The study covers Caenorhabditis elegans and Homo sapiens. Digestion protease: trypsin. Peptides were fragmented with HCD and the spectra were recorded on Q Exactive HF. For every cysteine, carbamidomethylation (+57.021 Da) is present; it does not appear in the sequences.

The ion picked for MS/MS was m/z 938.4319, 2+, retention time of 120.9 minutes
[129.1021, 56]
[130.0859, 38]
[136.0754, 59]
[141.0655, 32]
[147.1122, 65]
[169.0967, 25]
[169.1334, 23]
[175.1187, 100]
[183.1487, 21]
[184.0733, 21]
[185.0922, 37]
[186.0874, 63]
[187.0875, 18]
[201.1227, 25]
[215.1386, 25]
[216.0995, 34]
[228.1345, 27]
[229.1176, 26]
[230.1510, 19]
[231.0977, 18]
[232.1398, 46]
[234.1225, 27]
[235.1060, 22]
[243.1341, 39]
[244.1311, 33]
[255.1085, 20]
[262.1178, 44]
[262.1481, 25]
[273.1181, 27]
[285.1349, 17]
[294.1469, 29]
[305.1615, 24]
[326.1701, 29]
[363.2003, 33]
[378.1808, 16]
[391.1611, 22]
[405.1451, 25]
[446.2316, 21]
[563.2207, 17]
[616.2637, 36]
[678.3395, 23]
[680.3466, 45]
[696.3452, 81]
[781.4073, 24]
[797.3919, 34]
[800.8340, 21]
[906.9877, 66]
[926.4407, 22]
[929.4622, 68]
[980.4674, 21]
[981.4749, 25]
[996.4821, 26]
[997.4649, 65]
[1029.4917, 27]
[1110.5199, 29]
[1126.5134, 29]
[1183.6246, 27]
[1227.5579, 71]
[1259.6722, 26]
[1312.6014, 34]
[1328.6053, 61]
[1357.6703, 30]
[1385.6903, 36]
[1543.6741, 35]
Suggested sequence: GGAFSQTTEAETP[Oxidation]FGFGR
Reliability: favoured, 70%
Precursor neutral mass: 1874.849 Da
Identified fragments:
[129.1021, 56] = ?
[130.0859, 38] = ?
[136.0754, 59] = ?
[141.0655, 32] = ?
[147.1122, 65] = ?
[169.0967, 25] = ?
[169.1334, 23] = ?
[175.1187, 100] = y(1)
[183.1487, 21] = ?
[184.0733, 21] = ?
[185.0922, 37] = ?
[186.0874, 63] = b(3)
[187.0875, 18] = ?
[201.1227, 25] = ?
[215.1386, 25] = ?
[216.0995, 34] = ?
[228.1345, 27] = ?
[229.1176, 26] = ?
[230.1510, 19] = ?
[231.0977, 18] = ?
[232.1398, 46] = y(2)
[234.1225, 27] = ?
[235.1060, 22] = ?
[243.1341, 39] = ?
[244.1311, 33] = ?
[255.1085, 20] = ?
[262.1178, 44] = internal-GFG
[262.1481, 25] = ?
[273.1181, 27] = ?
[285.1349, 17] = ?
[294.1469, 29] = ?
[305.1615, 24] = ?
[326.1701, 29] = ?
[363.2003, 33] = ?
[378.1808, 16] = ?
[391.1611, 22] = ?
[405.1451, 25] = ?
[446.2316, 21] = ?
[563.2207, 17] = ?
[616.2637, 36] = ?
[678.3395, 23] = ?
[680.3466, 45] = ?
[696.3452, 81] = y(6)
[781.4073, 24] = ?
[797.3919, 34] = y(7)
[800.8340, 21] = ?
[906.9877, 66] = ?
[926.4407, 22] = y(8)
[929.4622, 68] = ?
[980.4674, 21] = ?
[981.4749, 25] = ?
[996.4821, 26] = ?
[997.4649, 65] = y(9)
[1029.4917, 27] = ?
[1110.5199, 29] = ?
[1126.5134, 29] = y(10)
[1183.6246, 27] = ?
[1227.5579, 71] = y(11)
[1259.6722, 26] = ?
[1312.6014, 34] = ?
[1328.6053, 61] = y(12)
[1357.6703, 30] = ?
[1385.6903, 36] = ?
[1543.6741, 35] = ?